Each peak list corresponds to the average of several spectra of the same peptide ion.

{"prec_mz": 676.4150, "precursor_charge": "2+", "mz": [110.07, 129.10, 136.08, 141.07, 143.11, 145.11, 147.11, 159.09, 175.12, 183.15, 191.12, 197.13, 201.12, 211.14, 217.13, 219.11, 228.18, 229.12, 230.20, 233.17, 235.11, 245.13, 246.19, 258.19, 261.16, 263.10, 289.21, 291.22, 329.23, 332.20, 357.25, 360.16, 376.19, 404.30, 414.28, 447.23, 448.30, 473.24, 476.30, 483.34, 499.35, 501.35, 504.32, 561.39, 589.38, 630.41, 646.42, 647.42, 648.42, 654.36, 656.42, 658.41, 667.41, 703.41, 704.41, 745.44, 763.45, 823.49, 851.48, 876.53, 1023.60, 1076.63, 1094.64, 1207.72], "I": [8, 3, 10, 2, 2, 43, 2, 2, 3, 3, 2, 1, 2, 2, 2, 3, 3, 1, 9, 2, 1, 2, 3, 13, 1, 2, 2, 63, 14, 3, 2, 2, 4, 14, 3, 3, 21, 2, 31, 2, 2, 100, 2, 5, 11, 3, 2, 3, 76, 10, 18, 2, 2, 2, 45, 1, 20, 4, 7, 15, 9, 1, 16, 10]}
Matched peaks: y1 +K[iTRAQ4plex] at 291.22, y2 +L at 404.30, y3 +P at 501.35, y4 +F at 648.42, y5 +D at 763.45, y6 +L at 876.53, y7 +F at 1023.60, y8 +A at 1094.64, b1 +[iTRAQ4plex]-I at 258.19, b2 +A at 329.23, b3 +F at 476.30, b4 +L at 589.38, b5 +D at 704.41, b6 +F at 851.48, y3-H2O at 483.34, y4-H2O at 630.41, y5-H2O at 745.44, y8-H2O at 1076.63, a1 at 230.20, a3 at 448.30, a4 at 561.39, a6 at 823.49, precursor-H2O++ at 667.41, int PL-CO at 183.15, int AF-CO at 191.12, int LD-CO at 201.12, int PL at 211.14, int FP-CO at 217.13, int AF at 219.11, int LD at 229.12, int FL-CO at 233.17, int DF-CO at 235.11, int FP at 245.13, int FL at 261.16, int DF at 263.10, int AFL at 332.20, int DFP at 360.16, int FLD at 376.19, int AFLD at 447.23, int LDFP at 473.24, tag ion at 145.11
Peptide matches:
- [iTRAQ4plex]-IAFLDFPLK[iTRAQ4plex], very high
Modifications: an iTRAQ 4-plex tag on the N-terminus and an iTRAQ 4-plex tag on K9
Formula: C62[13C]6H106N12[15N]2O14
Theoretical neutral mass: 1350.8155 Da
Bond coverage: 8 of 8
Order taken from the database: none

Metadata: Source species: Plasmodium falciparum. Fragmentation by HCD.